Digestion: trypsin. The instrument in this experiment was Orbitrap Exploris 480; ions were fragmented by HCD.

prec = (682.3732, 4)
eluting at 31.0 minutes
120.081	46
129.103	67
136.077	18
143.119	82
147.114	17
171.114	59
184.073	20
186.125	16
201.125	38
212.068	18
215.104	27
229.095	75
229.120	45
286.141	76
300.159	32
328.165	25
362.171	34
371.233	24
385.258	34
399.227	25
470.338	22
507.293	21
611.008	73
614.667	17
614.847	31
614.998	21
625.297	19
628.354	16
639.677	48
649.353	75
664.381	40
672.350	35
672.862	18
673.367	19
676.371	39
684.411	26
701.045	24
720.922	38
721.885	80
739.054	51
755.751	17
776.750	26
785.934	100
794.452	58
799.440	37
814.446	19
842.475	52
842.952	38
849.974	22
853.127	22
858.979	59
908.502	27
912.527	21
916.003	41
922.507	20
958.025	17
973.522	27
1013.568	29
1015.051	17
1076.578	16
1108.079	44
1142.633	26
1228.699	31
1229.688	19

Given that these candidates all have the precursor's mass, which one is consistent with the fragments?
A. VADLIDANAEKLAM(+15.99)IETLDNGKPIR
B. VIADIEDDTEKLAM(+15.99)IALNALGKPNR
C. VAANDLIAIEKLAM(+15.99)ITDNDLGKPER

Best fit: A
Matched b and y fragment ions: 16 for A, 5 for B and 3 for C.

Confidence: 99%
Peak assignments:
ion	m/z
a2	143.12
b2	171.11
b3	286.14
int ADL	300.16
a4	371.23
y3	385.26
b4	399.23
y9++	507.29
y11++	628.35
y20+++	739.05
y21+++	776.75
y7	799.44
y22+++	814.45
y8	912.53
y16++	922.51
y17++	958.03
y18++	1015.05
y20++	1108.08
y10	1142.63